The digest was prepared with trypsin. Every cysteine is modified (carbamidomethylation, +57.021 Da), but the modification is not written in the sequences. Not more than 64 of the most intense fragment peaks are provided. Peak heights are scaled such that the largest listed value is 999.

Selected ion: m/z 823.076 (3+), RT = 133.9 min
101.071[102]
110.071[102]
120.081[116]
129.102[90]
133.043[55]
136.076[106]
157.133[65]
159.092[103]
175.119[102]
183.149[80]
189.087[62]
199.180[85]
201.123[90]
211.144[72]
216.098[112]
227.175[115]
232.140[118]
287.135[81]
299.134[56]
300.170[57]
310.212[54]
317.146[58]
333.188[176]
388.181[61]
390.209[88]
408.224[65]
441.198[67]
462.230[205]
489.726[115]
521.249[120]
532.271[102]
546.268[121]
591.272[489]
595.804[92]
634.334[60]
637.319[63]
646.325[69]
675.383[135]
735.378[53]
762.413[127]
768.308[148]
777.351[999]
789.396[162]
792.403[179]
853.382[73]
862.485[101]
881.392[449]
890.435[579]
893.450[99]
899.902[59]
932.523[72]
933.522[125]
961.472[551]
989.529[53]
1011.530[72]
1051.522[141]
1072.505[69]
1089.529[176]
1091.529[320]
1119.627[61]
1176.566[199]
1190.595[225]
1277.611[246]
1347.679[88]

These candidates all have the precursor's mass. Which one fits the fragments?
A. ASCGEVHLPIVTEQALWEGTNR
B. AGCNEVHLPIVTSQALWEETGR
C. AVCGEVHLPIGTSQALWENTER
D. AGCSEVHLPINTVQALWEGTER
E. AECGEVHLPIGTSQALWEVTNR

B fits best. The number of matched b and y ions is 2 for A, 21 for B, 1 for C, 8 for D and 2 for E.

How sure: 99%
What each peak is: 175.12 -> y1+, 232.14 -> y2+, 333.19 -> y3+, 462.23 -> y4+, 591.27 -> y5+, 777.35 -> y6+, 890.44 -> y7+, 961.47 -> y8+, 1089.53 -> y9+, 1176.57 -> y10+, 1277.61 -> y11+, 768.31 -> b7+, 881.39 -> b8+, 441.20 -> b8++, 489.73 -> b9++, 1091.53 -> b10+, 546.27 -> b10++, 1190.60 -> b11+, 595.80 -> b11++, 646.33 -> b12++, 789.40 -> b15++, 287.14 -> y5-H2O++, 1072.51 -> y9-NH3+, 637.32 -> b12-H2O++, 101.07 -> a2+, 183.15 -> internal-LP-CO, 189.09 -> internal-TS, 201.12 -> internal-VT, 211.14 -> internal-LP, 216.10 -> internal-SQ, 299.13 -> internal-TSQ-H2O, 300.17 -> internal-LW, 310.21 -> internal-PIV, 317.15 -> internal-TSQ, 388.18 -> internal-TSQA, 110.07 -> imm H, 133.04 -> imm C(cam), 159.09 -> imm W